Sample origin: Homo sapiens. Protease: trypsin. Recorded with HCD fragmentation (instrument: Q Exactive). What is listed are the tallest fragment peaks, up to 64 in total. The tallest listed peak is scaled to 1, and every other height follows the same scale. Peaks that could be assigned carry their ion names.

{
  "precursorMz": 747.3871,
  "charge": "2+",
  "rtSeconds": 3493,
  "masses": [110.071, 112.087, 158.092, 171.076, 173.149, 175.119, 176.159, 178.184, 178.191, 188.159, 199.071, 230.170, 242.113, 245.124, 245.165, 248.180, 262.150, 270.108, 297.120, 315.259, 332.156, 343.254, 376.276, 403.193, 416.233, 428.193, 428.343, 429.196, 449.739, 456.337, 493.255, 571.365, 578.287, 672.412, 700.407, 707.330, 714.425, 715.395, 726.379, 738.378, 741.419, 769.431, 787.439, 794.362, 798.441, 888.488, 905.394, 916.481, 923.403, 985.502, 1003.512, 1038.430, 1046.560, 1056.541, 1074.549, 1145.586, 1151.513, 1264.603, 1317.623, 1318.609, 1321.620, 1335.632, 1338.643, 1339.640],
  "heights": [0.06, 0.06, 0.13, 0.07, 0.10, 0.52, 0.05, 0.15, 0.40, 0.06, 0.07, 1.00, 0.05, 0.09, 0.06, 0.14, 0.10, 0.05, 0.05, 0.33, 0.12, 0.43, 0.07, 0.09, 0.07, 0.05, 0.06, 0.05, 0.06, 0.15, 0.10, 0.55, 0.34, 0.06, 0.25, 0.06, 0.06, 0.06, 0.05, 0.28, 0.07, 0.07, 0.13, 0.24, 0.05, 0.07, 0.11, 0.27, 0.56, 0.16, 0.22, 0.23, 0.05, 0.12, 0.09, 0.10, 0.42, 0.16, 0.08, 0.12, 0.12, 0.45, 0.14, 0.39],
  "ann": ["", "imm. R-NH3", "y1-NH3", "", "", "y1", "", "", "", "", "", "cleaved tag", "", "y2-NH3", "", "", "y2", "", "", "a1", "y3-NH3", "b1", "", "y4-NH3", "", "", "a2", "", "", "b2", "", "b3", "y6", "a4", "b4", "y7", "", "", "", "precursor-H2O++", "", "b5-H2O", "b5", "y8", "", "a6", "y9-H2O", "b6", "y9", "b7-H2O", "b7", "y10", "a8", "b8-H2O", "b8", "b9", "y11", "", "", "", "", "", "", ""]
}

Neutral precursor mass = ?
By the relation M = (m/z − 1.00728) × 2, M is 1492.760 Da.

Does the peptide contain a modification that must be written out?
Yes, as follows: a TMT 6/10/11-plex tag on the N-terminus.

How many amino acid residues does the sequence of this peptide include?
The peptide has 12 residues.

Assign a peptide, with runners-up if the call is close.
{"[TMT6plex]-LLDESESAASSR": "99%"}

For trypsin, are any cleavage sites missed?
No missed sites.

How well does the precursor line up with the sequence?
The expected m/z is 747.3859, making the error +1.6 ppm.

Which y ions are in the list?
y1, y2, y6, y7, y8, y9, y10 and y11.

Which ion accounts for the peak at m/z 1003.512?
For m/z 1003.512, the assignment is b7: the first 7 residues (LLDESES), charge 1+.